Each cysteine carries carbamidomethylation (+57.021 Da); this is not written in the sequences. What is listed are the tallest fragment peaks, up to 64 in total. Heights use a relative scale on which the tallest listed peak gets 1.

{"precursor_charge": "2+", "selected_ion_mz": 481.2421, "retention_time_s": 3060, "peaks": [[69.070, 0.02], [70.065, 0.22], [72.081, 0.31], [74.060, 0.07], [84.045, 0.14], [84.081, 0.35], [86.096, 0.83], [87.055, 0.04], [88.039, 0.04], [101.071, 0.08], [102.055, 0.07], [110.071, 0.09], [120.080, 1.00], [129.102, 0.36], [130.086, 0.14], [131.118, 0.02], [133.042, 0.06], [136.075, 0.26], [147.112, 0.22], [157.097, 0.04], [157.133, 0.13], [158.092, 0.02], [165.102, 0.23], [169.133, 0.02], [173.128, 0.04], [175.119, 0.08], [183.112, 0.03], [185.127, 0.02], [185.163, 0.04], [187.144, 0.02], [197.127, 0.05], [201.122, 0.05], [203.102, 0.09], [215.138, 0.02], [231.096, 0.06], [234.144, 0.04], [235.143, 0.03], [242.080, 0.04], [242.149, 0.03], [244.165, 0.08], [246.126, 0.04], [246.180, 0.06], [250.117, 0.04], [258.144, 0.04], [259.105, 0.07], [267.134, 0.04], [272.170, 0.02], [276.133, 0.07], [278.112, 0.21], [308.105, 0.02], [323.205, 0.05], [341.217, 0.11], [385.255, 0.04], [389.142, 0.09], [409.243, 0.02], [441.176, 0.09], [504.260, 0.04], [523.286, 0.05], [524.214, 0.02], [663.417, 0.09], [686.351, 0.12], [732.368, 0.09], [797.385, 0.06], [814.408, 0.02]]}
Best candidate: FQYNYVK (0.99)
Modifications: none
Theoretical neutral mass: 960.4705 Da
Precursor error: -0.9 ppm
Cleavages seen: 6 of 6
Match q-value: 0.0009
Taxon: Mytilus edulis
Measured neutral mass: 960.470 Da
Identified fragments:
ion	m/z
imm. V	72.08
imm. Q-NH3	84.05
imm. K-NH3	84.08
imm. N	87.06
imm. Q	101.07
imm. F	120.08
y1-H2O	129.10
y1-NH3	130.09
imm. Y	136.08
y1	147.11
y2	246.18
b2-NH3	259.11
b2	276.13
y3	409.24
int YNY	441.18
y4	523.29
y5	686.35
y6-NH3	797.39
y6	814.41

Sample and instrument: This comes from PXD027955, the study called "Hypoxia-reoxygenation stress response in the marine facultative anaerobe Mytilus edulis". The sample under study is from Mytilus edulis. Sample details: material: digestive gland mitochondria; extract: phosphoprotein enrichment; treatment: normoxic control. The digestion used trypsin. Tandem mass spectra were obtained on Q Exactive.